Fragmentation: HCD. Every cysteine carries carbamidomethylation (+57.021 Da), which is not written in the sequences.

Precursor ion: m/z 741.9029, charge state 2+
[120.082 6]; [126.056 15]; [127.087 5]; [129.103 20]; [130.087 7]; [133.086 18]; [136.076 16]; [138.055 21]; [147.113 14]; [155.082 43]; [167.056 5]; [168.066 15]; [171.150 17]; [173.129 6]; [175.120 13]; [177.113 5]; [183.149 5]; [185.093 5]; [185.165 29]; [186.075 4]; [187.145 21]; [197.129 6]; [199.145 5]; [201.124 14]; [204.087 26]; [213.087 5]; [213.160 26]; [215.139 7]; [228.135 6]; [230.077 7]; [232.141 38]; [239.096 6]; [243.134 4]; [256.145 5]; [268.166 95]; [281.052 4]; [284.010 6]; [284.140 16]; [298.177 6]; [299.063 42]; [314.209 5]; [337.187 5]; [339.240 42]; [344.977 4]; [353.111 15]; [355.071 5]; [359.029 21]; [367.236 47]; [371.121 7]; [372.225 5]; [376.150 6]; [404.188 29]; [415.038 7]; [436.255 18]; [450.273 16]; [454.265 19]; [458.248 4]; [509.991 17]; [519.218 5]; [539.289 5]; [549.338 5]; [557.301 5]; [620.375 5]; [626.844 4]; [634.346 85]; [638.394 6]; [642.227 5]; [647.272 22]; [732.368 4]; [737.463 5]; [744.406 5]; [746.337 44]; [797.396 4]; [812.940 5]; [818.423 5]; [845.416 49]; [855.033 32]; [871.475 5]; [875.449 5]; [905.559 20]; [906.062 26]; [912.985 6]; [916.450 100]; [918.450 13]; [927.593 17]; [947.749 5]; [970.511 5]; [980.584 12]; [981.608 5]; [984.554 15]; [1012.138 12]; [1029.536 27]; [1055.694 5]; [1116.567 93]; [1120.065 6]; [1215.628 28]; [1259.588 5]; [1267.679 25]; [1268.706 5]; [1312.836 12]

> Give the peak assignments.
127.087 (a2), 155.082 (b2), 171.150 (internal VV-CO), 173.129 (internal SI-CO), 175.120 (y1), 185.165 (internal LV-CO), 199.145 (internal VV), 201.124 (internal SI), 213.160 (internal LV), 228.135 (internal VQ), 230.077 (internal GDG), 232.141 (y2), 268.166 (b3), 339.240 (a4), 367.236 (b4), 404.188 (y4), 436.255 (b5-H2O), 454.265 (b5), 519.218 (y5), 549.338 (b6-H2O), 620.375 (b7-H2O), 638.394 (b7), 647.272 (y6), 737.463 (b8), 746.337 (y7), 845.416 (y8), 916.450 (y9), 1029.536 (y10), 1116.567 (y11), 1215.628 (y12)

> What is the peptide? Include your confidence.
PGLVSIAVVQDGDGR
Probability: 99%
Lower-ranked matches: none close

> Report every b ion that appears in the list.
b2, b3, b4, b5, b7 and b8.

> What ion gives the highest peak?
The peak at m/z 916.450 is the ion y9, which here means the last 9 residues (AVVQDGDGR), charge 1+.

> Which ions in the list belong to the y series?
y1, y2, y4, y5, y6, y7, y8, y9, y10, y11 and y12.

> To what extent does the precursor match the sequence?
The error is +5.0 ppm, given a calculated m/z of 741.8992.